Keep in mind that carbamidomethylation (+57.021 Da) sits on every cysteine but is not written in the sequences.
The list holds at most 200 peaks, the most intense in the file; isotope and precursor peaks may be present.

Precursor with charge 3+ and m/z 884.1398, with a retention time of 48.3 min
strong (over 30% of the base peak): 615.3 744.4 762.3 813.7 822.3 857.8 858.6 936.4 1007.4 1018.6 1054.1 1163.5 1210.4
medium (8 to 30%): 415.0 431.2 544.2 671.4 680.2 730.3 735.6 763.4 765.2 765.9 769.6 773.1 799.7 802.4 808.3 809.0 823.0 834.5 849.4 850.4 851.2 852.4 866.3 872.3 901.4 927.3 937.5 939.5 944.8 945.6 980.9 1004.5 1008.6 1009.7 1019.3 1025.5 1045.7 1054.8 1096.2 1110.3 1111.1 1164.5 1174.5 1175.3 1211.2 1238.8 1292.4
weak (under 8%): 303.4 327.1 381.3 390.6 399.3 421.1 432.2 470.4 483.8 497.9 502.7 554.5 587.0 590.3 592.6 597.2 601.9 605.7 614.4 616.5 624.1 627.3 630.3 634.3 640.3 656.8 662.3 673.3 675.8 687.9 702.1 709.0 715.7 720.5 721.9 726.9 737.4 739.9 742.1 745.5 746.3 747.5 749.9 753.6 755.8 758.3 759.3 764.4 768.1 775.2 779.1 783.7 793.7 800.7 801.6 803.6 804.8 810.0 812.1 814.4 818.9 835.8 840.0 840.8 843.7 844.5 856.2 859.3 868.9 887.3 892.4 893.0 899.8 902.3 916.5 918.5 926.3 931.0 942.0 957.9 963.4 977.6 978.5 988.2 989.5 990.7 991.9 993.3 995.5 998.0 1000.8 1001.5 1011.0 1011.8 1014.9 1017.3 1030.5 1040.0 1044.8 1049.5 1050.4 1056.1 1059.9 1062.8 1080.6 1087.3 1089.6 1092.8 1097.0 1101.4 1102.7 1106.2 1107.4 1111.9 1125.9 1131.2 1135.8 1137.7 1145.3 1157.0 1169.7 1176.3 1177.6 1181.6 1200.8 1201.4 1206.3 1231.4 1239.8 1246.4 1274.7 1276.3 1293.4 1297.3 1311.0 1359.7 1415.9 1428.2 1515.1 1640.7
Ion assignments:
| m/z | ion |
|---|---|
| 431.2 | y4 |
| 432.2 | y4 isotope |
| 544.2 | y5 |
| 615.3 | y6 |
| 616.5 | y6 isotope |
| 640.3 | b5 |
| 680.2 | b12^2 |
| 744.4 | b13^2 |
| 762.3 | y7 |
| 763.4 | y7 isotope |
| 773.1 | b14^2 |
| 808.3 | b7-H2O |
| 822.3 | b15^2 |
| 849.4 | y8 |
| 857.8 | b16^2 |
| 901.4 | b17^2 |
| 936.4 | y9 |
| 937.5 | y9 isotope |
| 939.5 | b8 |
| 944.8 | b18^2 |
| 1007.4 | y10 |
| 1018.6 | b19^2 |
| 1054.1 | b20^2 |
| 1111.1 | b21^2 |
| 1163.5 | y12 |
| 1164.5 | y12 isotope |
| 1174.5 | b22^2 |
| 1210.4 | b23^2 |
| 1238.8 | b24^2 or y24-H2O^2 |
| 1292.4 | y13 |
| 1293.4 | y13 isotope |
| 1640.7 | y16 |
Top candidate: RLEKLEGIANSFEGVASSFAIQAGR
Confidence in the match: confident, 99%
Chemical formula: C116H188N34O37; Calculated mass: 2649.3875 Da; Mass error: +3.8 ppm; Bonds covered: 15 of 24; Protein's organism: Trichococcus patagoniensis; Observed mass: 2649.398 Da; Order taken from the database: R1-L5, E6-I8, N10-F12, G24-R25

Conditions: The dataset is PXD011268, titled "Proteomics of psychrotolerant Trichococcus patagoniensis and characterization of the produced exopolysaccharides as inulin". Species: Trichococcus patagoniensis. Conditions of this sample: strain: DSM 18806T; material: cells; treatment: growth at 30 °C; extract: French press lysate, in-gel tryptic digest; fraction: gel slice b. The protease here was trypsin. Data were collected with CID fragmentation on LTQ Orbitrap. Fragments were measured at unit resolution, so match them within 0.5 m/z.